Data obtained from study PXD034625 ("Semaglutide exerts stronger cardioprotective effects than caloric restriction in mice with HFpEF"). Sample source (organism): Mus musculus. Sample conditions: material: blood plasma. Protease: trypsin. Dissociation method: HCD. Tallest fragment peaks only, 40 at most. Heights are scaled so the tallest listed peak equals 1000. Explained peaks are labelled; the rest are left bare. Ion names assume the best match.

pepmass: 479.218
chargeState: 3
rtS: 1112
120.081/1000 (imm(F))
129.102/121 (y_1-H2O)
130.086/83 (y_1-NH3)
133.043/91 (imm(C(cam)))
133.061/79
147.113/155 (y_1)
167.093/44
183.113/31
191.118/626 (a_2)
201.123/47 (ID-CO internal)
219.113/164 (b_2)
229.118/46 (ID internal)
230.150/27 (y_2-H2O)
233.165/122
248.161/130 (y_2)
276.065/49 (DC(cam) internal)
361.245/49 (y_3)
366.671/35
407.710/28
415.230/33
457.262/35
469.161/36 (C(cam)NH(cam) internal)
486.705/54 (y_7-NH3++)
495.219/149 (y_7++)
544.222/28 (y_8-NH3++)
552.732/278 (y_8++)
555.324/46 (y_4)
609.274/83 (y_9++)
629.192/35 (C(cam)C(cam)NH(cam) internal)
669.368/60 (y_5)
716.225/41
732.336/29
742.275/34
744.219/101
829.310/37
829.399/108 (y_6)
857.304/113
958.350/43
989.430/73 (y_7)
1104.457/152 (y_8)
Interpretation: AFIDC(cam)C(cam)NH(cam)ITK (90%)
Molecular formula: C60H94N18O19S2 | Calculated mass: 1434.6384 Da | Explained intensity: 82% | Source protein: Complement C3 (C3, P01027) | Residues: 723-733 | Order not shown by the fragments: A1-F2